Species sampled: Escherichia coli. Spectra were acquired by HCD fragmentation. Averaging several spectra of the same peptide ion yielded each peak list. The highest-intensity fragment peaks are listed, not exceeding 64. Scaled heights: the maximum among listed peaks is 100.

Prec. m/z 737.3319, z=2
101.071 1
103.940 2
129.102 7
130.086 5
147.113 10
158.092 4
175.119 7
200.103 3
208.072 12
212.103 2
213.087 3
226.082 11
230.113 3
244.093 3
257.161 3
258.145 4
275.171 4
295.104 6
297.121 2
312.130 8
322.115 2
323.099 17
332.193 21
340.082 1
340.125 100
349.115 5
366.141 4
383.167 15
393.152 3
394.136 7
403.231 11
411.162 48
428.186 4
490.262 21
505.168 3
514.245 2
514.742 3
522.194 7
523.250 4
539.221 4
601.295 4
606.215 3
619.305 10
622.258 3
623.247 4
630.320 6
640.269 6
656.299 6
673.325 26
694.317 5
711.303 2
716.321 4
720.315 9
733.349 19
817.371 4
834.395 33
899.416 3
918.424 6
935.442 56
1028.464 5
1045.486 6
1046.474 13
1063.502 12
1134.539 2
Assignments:
340.125 → b3
935.442 → y9
411.162 → b4
834.395 → y8
490.262 → y5
332.193 → y3
733.349 → y7
323.099 → b3-NH3
383.167 → a4
1046.474 → y10-NH3
1063.502 → y10
208.072 → b2-H2O
403.231 → y4
226.082 → b2
619.305 → y6
147.113 → y1
312.130 → a3
129.102 → y1-H2O
394.136 → b4-NH3
522.194 → b5-NH3
640.269 → b6
918.424 → y9-NH3
1045.486 → y10-H2O
130.086 → y1-NH3
428.186 → internal NNAQ
817.371 → y8-NH3
623.247 → b6-NH3
258.145 → y2-NH3
523.250 → y10-H2O++
601.295 → y6-H2O
716.321 → y7-NH3
539.221 → b5
275.171 → y2
393.152 → b4-H2O
257.161 → y2-H2O
622.258 → b6-H2O
244.093 → internal NE
230.113 → internal QT
200.103 → internal AQ
212.103 → internal QT-H2O
322.115 → b3-H2O
1134.539 → y11
101.071 → Q immonium
Leading candidate: E(-18.01)NNAQTTNESAGQK, 99%
Mods: cyclisation to pyroglutamate on E1
Molecular formula: C57H92N20O26
Calculated monoisotopic mass: 1472.6492 Da
Matched intensity: 83%
Bonds covered: 12 of 13
Protein match: Osmotically-inducible protein Y (osmY, P0AFH8)
Location: 29-42
Protein's organism: Escherichia coli
Order not fixed by the main ion series: E1-N2